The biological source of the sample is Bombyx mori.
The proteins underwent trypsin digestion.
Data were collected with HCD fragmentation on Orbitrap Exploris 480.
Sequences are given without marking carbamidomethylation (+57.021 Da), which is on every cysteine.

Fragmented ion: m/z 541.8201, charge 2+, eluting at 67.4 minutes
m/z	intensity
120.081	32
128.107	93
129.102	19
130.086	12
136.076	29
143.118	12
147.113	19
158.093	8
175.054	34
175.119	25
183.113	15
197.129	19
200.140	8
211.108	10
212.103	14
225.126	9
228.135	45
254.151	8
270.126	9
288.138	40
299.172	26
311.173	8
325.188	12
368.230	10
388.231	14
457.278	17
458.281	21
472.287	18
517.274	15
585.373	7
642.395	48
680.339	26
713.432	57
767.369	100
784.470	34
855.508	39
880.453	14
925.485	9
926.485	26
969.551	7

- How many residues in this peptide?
  A total of 11 residues.

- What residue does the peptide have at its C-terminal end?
  R (arginine).

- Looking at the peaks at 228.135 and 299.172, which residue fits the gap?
  The difference is 71.037, which corresponds to alanine (A), residue mass 71.037.

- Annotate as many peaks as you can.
  158.093 is y1-NH3, 175.119 is y1, 200.140 is a2, 211.108 is b2-NH3, 228.135 is b2, 299.172 is b3, 368.230 is y3-NH3, 472.287 is y4, 585.373 is y5, 642.395 is y6, 713.432 is y7, 784.470 is y8, 855.508 is y9, 969.551 is y10

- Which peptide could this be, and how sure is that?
  - LNAAAGISPLR | very strong, 99%

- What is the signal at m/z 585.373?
  The peak at m/z 585.373 is assigned to y5, which represents the last 5 residues (ISPLR), charge 1+.